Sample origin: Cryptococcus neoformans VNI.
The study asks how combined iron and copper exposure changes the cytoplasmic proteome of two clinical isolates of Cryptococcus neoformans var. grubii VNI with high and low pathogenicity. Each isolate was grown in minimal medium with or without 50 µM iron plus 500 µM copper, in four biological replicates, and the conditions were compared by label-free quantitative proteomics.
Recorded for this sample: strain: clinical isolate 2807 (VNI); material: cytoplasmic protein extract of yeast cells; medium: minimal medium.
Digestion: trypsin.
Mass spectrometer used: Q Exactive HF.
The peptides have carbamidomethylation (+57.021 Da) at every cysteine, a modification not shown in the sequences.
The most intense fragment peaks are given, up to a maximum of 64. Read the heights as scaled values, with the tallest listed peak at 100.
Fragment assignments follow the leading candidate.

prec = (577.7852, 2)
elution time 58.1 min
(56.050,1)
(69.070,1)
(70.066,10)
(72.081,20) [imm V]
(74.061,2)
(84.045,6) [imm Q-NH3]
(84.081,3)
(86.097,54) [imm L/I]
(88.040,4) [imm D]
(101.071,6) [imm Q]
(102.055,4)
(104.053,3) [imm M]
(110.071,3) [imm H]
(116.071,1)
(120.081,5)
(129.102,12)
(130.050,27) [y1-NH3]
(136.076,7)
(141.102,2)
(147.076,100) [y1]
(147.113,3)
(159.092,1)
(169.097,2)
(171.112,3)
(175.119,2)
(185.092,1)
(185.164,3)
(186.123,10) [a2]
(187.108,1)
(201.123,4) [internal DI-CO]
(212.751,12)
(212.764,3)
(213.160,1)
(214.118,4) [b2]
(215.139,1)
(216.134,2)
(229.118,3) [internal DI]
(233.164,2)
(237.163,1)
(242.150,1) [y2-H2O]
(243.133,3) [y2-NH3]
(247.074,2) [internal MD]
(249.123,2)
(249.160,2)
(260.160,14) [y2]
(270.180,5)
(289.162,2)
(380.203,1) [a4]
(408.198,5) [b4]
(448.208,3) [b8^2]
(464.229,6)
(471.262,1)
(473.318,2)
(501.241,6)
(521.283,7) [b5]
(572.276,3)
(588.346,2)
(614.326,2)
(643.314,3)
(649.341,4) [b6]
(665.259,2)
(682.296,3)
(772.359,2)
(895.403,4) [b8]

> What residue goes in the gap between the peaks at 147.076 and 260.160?
Delta = 113.084; match: leucine or isoleucine (L/I) (residue mass 113.084).

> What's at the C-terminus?
Glutamine (Q)

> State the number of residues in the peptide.
It contains 10 residues.

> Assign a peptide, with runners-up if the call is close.
1. NVGHIQMDIQ (confident)

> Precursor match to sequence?
The calculated m/z comes out at 577.7848, for an error of +0.7 ppm.